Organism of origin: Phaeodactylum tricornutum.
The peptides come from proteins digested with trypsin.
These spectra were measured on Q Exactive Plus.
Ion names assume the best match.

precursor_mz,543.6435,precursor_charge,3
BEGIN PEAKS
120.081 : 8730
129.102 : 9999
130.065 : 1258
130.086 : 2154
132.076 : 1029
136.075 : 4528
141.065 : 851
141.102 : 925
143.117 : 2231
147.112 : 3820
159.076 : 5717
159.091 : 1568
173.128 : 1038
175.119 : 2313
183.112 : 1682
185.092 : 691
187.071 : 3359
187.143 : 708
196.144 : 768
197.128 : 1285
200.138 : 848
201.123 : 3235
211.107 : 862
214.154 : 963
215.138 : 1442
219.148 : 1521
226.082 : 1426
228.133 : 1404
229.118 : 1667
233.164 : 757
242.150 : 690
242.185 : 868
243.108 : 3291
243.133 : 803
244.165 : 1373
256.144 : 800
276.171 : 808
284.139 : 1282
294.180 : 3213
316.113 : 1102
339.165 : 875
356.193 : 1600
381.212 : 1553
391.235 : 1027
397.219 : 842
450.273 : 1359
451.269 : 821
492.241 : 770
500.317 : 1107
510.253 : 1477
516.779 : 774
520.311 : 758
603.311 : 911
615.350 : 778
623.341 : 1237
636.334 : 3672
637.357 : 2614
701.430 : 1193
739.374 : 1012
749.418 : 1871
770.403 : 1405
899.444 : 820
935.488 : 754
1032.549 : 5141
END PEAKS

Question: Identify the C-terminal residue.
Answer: Lysine (K).

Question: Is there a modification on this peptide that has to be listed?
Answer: None.

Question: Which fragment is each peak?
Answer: 129.102: y1-H2O; 120.081: immonium F; 1032.549: y9; 147.112: y1; 636.334: y6; 294.180: y2; 130.086: y1-NH3; 749.418: y7; 356.193: b3; 159.091: immonium W; 228.133: b2; 450.273: y4; 197.128: y3^2; 339.165: b3-NH3; 211.107: b2-NH3; 200.138: a2; 397.219: int PWL; 451.269: b4-H2O; 276.171: y2-H2O; 516.779: y9^2; 935.488: y8

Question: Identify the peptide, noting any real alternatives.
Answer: INQLKPWLGEGVFK
How sure: 0.99
Likely interfering peptide: DAEFIESFK, 2+, precursor 543.26. Ions: 187.071: b2; 316.113: b3; 381.212: y3; 510.253: y4; 623.341: y5; 770.403: y6; 899.444: y7